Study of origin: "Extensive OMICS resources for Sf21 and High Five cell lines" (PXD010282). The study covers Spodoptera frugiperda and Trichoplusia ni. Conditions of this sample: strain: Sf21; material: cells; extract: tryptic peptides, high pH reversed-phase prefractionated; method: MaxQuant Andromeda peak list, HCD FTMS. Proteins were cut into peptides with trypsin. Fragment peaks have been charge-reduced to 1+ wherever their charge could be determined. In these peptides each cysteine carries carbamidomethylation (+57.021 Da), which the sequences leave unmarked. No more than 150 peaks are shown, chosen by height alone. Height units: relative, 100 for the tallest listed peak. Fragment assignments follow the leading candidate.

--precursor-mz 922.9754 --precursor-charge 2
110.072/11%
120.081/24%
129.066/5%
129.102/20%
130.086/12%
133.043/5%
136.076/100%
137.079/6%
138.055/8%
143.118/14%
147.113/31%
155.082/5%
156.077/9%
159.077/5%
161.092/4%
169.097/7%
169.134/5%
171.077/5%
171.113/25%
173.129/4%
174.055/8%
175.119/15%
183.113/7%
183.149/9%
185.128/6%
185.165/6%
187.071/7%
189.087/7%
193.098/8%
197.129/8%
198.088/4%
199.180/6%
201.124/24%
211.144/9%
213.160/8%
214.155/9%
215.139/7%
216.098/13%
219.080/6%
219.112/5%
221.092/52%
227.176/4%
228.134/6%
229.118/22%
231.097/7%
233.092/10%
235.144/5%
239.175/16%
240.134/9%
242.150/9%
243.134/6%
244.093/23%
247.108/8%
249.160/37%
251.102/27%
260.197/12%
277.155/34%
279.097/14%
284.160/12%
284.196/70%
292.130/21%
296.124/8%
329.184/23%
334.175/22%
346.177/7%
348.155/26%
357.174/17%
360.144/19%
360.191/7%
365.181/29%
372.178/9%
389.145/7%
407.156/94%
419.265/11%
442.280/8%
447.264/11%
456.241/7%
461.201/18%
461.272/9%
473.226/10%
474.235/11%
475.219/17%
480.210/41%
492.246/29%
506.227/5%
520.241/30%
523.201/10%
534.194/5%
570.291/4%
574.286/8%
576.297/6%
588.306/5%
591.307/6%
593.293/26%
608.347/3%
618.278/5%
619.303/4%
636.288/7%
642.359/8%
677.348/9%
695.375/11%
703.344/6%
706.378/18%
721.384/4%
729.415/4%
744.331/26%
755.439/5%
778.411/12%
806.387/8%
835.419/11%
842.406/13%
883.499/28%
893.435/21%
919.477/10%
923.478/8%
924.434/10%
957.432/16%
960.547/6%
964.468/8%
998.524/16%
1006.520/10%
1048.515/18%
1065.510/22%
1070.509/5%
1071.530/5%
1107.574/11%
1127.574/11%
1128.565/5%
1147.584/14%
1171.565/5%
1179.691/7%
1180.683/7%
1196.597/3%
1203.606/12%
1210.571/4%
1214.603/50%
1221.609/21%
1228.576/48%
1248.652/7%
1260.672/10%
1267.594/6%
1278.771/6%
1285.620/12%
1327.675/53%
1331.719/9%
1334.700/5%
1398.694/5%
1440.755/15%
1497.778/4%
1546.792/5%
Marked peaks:
y1: 147.11
y2: 260.20
y4: 461.27
y5: 608.35
y6: 695.38
y7: 842.41
y8: 957.43
y9: 1070.51
y10: 1171.57
y11: 1285.62
y12: 1398.69
b2: 171.11
b3: 284.20
b4: 447.26
y1-H2O: 129.10
y1-NH3: 130.09
y5-NH3: 591.31
y7-CH4SO: 778.41
y8-CH4SO: 893.44
y9-CH4SO: 1006.52
y10-CH4SO: 1107.57
y11-CH4SO: 1221.61
y11-H2O: 1267.59
y12-CH4SO: 1334.70
a2: 143.12
a4: 419.27
imm(F): 120.08
imm(Y): 136.08
imm(Y) M+1: 137.08
Possible peptides:
1. GLIYLNTLDM[Oxidation]SFNSIK - 0.99
Modifications: oxidation on M10
Chemical formula: C83H133N19O26S
Intensity explained: 24%
Cleavages seen: 13 of 15
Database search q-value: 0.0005
Protein match: SFRICE_018658 (SFRICE_018658, A0A2H1WDY9)
Position in protein: 1582-1597
Order taken from the database: G1-L2, N13-S14